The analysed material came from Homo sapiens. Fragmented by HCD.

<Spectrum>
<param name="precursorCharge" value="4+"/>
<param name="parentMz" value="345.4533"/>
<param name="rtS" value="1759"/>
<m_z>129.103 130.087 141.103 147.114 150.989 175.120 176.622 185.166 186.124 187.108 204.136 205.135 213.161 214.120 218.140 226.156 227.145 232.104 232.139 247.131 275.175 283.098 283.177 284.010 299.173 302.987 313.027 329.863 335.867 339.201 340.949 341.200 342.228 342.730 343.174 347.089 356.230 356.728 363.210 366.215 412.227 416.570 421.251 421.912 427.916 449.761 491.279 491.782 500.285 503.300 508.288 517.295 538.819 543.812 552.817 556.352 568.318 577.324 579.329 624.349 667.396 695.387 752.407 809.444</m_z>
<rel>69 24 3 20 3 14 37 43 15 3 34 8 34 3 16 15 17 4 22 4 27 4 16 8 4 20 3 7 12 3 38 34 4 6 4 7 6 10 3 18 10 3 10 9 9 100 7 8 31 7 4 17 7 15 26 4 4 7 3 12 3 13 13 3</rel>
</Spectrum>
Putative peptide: PKGPTGERPLAAGK
Match confidence: very strong
Mods: none | Chemical formula: C60H103N19O18 | Monoisotopic mass: 1377.7728 Da | Explained intensity: 64% | Bond coverage: 12 of 13 | Species: Homo sapiens | Observed mass: 1377.784 Da | Residues the ladder does not order: P9-L10
Fragment annotation: y1-H2O+ at 129.10, y1-NH3+ at 130.09, y1+ at 147.11, y2-H2O+ at 186.12, y2-NH3+ at 187.11, y2+ at 204.14, b2+ at 226.16, b5-H2O++ at 232.14, y3+ at 275.18, b3+ at 283.18, parent-H2O++++ at 340.95, parent-NH3++++ at 341.20, internal GER at 343.17, y7++ at 356.73, y11+++ at 366.22, b8++ at 412.23, y8++ at 421.25, y13+++ at 427.92, y9++ at 449.76, y10-H2O++ at 491.28, y10-H2O++ isotope at 491.78, y10++ at 500.29, b10-H2O++ at 508.29, b10++ at 517.30, b11-H2O++ at 543.81, b11++ at 552.82, y6+ at 556.35, y12-H2O++ at 568.32, y12++ at 577.32, b12-H2O++ at 579.33